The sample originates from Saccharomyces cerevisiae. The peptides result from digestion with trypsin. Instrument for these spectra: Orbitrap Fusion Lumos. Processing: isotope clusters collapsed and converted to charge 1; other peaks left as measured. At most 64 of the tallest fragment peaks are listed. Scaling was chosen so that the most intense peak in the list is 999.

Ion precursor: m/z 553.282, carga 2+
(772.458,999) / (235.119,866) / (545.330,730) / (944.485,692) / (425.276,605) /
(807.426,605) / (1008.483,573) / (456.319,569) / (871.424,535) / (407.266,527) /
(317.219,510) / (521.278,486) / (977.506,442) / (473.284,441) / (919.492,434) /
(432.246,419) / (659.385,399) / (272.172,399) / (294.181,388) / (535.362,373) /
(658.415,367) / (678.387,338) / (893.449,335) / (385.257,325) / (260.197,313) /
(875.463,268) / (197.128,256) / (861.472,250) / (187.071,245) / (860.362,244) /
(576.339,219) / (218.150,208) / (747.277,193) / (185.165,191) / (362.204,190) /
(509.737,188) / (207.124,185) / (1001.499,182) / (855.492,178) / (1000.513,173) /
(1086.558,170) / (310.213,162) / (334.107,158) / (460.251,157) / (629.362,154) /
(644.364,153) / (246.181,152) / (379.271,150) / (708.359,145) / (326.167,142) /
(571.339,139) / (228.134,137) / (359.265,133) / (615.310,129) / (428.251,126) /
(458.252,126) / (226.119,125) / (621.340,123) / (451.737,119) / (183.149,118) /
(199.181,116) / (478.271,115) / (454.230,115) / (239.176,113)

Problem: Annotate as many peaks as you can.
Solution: b2 187.071, y2 260.197, y3 317.219, b3 334.107, y8-CH4SO²⁺ 428.251, y4 432.246, y8-NH3²⁺ 451.737, y8²⁺ 460.251, y5 545.330, y6 658.415, y7 772.458, y8-CH4SO 855.492, y8 919.492

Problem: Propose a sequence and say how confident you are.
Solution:
- DAM[+15.9949]NLLDGIK, probability 99%

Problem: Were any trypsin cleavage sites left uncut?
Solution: Missed cleavages: none.

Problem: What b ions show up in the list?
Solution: b2 and b3.